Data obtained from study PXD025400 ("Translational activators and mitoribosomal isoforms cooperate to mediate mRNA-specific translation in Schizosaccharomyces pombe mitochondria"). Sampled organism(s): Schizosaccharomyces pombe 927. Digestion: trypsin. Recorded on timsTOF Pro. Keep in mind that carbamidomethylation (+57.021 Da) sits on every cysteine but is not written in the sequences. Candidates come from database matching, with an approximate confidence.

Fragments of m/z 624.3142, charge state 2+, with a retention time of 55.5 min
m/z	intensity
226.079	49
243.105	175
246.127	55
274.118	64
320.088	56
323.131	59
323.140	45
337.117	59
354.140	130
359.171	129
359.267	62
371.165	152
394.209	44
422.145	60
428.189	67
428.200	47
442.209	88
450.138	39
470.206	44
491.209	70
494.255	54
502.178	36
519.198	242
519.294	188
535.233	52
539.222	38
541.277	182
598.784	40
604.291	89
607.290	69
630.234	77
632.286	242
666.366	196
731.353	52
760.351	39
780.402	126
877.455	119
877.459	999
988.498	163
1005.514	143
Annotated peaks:
359.267  y3
519.294  y4
666.366  y5
780.402  y6
877.459  y7
1005.514  y8
243.105  b2
371.165  b3
988.498  y8-NH3
226.079  b2-NH3
354.140  b3-NH3
359.171  int PNF
422.145  int NFC
519.198  int PNFC
535.233  int NFCI
632.286  int PNFCI
731.353  int PNFCIV
What it could be: {"NQQPNFCIVK": "99%"}
Elemental formula: C54H86N16O16S | Share of listed intensity explained: 68% | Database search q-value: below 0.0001 | Precursor neutral mass: 1246.614 Da | Order not fixed by the main ion series: N1-Q2, I8-K10